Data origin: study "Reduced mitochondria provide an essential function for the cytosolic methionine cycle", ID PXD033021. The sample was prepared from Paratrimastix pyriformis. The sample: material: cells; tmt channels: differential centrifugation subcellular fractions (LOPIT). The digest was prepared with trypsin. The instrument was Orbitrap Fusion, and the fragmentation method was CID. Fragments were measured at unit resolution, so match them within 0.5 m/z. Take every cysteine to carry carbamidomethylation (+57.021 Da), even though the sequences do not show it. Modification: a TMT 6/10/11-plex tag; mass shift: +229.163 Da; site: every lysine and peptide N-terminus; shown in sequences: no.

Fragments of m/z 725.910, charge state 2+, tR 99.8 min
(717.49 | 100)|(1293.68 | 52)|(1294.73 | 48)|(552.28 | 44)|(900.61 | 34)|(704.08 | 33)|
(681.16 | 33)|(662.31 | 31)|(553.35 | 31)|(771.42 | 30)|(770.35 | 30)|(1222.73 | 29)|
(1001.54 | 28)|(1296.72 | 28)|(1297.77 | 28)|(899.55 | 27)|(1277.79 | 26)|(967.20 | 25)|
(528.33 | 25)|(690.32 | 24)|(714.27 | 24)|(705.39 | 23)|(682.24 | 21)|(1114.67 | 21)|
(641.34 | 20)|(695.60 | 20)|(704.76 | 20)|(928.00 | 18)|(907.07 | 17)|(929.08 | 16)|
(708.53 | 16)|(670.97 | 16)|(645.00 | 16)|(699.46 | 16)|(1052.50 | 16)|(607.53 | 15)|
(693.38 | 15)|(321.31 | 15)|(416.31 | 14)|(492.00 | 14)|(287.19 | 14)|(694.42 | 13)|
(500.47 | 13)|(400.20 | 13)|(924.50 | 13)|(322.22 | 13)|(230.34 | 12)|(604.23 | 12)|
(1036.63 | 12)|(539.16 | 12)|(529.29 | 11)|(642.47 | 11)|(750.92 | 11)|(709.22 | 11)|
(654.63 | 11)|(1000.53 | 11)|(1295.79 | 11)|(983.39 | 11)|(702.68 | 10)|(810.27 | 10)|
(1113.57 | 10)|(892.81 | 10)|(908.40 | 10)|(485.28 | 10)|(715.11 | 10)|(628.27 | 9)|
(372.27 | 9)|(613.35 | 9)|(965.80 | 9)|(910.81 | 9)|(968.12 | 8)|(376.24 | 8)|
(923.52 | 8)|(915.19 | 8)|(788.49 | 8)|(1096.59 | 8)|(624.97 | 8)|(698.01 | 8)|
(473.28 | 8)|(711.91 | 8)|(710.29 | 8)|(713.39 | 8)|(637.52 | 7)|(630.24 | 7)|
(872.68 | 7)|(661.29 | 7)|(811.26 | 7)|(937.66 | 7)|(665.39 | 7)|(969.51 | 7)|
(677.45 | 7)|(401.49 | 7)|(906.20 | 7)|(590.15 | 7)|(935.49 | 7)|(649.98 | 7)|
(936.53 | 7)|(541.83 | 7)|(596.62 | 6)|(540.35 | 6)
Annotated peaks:
552.28 y4
681.16 y5
770.35 b5
899.55 b6
528.33 b3
641.34 b4
287.19 b1
400.20 b2
529.29 b3 13C
1000.53 b7
983.39 b7-NH3
810.27 y6
1113.57 b8
372.27 a2
613.35 a4
923.52 y7
1096.59 b8-NH3
Sequences that fit:
  GLQIEETLYR, secure
Modifications: only the fixed ones; Share of listed intensity explained: 18%; Backbone bonds with an ion: 8 of 9; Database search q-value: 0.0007; Taxon: Paratrimastix pyriformis; Neutral mass: 1449.805 Da; Residues whose order the peaks leave open: Y9-R10